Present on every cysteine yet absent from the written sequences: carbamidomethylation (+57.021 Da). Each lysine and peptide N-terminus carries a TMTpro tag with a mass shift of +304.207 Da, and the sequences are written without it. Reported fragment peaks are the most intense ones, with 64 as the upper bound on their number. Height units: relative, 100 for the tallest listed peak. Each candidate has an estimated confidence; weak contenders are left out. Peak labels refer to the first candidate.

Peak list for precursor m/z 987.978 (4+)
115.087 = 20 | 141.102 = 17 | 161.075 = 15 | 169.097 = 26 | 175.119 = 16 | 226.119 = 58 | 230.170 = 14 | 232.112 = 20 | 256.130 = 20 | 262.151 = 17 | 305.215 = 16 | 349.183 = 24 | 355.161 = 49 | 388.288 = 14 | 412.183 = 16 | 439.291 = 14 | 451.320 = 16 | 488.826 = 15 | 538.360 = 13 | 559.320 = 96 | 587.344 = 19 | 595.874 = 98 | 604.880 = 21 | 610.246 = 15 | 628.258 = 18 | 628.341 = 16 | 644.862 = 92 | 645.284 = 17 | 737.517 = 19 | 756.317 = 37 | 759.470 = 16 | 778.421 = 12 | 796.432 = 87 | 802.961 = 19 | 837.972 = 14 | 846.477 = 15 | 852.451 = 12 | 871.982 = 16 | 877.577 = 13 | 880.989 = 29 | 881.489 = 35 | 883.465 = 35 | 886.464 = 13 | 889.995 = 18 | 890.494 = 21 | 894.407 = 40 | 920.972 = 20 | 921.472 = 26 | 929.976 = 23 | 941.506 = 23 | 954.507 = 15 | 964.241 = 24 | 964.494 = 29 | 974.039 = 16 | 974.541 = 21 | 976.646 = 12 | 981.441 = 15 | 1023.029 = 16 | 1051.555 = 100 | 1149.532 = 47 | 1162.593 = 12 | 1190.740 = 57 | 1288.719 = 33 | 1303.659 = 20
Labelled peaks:
175.119: y1
262.151: y2
349.183: y3
559.320: y5
894.407: y8
981.441: y9
1149.532: y11
737.517: b1
587.344: b5^2
1288.719: b6
644.862: b6^2
1023.029: b14^2
628.341: y6-H3PO4
796.432: y8-H3PO4
883.465: y9-H3PO4
954.507: y10-H3PO4
1051.555: y11-H3PO4
877.577: b3-H3PO4
439.291: b3-H3PO4^2
976.646: b4-H3PO4
488.826: b4-H3PO4^2
538.360: b5-H3PO4^2
1190.740: b6-H3PO4
595.874: b6-H3PO4^2
778.421: b9-H2O^2
802.961: b10-H3PO4^2
846.477: b11-H3PO4^2
886.464: b11-H2O^2
889.995: b12-H3PO4^2
929.976: b12-H2O^2
974.039: b14-H3PO4^2
141.102: internal PA-CO
169.097: internal PA
226.119: internal PQ
256.130: internal SPA
355.161: internal PQE
412.183: internal PQEG
628.258: internal PQEGSE
305.215: intact tag
890.494: b12-H3PO4^2 isotope
974.541: b14-H3PO4^2 isotope
Best hit: KAS[Phospho]VVDPSTESSPAPQEGSEQPASPAS[Phospho]PLSSR (99%)
Explained intensity: 74% | Cleavages seen: 11 of 31 | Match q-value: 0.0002 | Protein: TBC1 domain family member 9B (TBC1D9B, Q66K14) | Residues: 409-440 | Precursor neutral mass: 3947.883 Da | Stretches of unproven order: A2-V5, P7-A14, P15-Q21, P22-A23, P25-S27, P28-L29

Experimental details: The biological material was derived from Homo sapiens. Digestion protease: trypsin. These are HCD spectra acquired on Orbitrap Exploris 480.